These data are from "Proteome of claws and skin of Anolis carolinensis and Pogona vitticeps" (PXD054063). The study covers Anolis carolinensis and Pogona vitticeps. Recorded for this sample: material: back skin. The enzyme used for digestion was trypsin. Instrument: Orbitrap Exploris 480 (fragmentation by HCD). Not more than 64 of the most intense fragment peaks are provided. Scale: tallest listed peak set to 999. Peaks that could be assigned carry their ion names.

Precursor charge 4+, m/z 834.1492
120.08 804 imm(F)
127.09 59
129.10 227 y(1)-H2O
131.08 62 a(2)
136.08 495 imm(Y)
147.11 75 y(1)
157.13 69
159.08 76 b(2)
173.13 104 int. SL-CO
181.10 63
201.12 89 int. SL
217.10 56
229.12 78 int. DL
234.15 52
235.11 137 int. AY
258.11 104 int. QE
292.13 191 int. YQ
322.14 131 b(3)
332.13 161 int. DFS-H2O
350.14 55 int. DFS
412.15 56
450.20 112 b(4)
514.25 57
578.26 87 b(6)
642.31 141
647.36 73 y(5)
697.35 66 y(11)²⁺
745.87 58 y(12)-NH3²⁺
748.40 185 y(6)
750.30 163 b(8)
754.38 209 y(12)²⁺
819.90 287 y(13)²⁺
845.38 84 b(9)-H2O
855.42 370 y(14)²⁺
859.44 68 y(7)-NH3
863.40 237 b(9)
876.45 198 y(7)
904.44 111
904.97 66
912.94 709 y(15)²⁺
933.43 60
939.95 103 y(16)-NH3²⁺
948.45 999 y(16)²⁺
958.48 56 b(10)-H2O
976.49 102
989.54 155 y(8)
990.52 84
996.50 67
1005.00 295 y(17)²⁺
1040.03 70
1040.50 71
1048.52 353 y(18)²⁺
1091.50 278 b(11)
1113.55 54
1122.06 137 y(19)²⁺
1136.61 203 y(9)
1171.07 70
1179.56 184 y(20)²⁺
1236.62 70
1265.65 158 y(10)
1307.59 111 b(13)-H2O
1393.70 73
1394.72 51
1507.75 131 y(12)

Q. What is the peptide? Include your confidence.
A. {"SAYQGAGDLLDFSLADAMNQEFLQTRTNEK": "99%"}

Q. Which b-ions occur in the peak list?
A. b2, b3, b4, b6, b8, b9 and b11.

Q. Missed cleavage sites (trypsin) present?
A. 1 skipped, after R26.

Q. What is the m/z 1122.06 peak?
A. The peak at m/z 1122.06 is y(19)²⁺: the last 19 residues (FSLADAMNQEFLQTRTNEK), charge 2+.

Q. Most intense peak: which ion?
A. m/z 948.45 corresponds to y(16)²⁺, i.e. the last 16 residues (ADAMNQEFLQTRTNEK), charge 2+.